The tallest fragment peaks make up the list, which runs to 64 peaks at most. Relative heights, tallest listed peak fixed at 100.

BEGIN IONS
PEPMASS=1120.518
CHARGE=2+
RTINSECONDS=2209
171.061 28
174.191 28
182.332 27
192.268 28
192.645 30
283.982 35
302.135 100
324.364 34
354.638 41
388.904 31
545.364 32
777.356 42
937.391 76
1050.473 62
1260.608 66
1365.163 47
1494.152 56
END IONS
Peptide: SDVVYSTNNPIIC[+57.0215]DQC[+57.0215]VQK [90%]
Modified residues: carbamidomethylation on C13 and carbamidomethylation on C16; Molecular formula: C93H150N26O34S2; Bonds covered: 5 of 18; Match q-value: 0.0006; From protein: Uncharacterized protein (Fjoh_3661, A5FDP0); Position in protein: 169-187; Organism: Flavobacterium johnsoniae; Neutral mass: 2239.021 Da
Fragment matches:
ion	m/z
b3	302.135
y6	777.356
y7	937.391
y8	1050.473
y10	1260.608

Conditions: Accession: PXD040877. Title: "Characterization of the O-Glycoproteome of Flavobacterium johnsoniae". The sample derives from Flavobacterium johnsoniae UW101. Peptides were generated by digestion with trypsin. Note that the instrument was Orbitrap Fusion Lumos.